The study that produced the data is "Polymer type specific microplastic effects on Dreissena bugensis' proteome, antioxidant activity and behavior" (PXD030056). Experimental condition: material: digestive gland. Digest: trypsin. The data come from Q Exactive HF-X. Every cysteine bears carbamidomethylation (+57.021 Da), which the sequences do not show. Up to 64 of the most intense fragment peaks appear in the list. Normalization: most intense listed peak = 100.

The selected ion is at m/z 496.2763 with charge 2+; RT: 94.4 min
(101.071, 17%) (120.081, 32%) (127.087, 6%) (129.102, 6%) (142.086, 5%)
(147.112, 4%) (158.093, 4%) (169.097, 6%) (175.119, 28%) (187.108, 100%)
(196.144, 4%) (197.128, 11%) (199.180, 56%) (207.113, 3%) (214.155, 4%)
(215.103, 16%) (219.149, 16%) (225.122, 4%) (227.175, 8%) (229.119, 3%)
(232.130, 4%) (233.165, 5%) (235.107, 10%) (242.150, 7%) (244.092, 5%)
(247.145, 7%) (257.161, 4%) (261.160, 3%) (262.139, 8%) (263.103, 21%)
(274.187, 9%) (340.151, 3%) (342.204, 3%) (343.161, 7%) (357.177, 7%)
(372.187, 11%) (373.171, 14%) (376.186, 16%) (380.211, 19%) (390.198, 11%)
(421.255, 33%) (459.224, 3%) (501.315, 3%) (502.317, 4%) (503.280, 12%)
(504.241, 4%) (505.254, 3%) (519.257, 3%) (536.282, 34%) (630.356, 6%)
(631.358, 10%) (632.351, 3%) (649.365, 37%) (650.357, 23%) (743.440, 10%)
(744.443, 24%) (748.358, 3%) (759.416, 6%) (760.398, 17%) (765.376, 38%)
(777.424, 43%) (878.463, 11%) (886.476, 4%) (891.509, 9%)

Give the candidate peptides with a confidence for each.
IIDFLQDK [99%]

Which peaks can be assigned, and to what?
- y(1), 147.112
- y(2), 262.139
- y(3), 390.198
- y(4), 503.280
- y(5), 650.357
- y(6), 765.376
- y(7), 878.463
- b(2), 227.175
- b(3), 342.204
- y(1)-H2O, 129.102
- y(3)-H2O, 372.187
- y(3)-NH3, 373.171
- y(6)-NH3, 748.358
- a(2), 199.180
- internal LQD, 357.177
- internal IDF, 376.186
- internal DFLQ, 504.241
- immonium Q, 101.071
- immonium F, 120.081

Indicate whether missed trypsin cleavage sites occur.
No missed cleavages.

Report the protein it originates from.
ADF-H domain-containing protein (DPMN_129831, A0A9D4K0W8, Dreissena polymorpha), residues 92 to 99.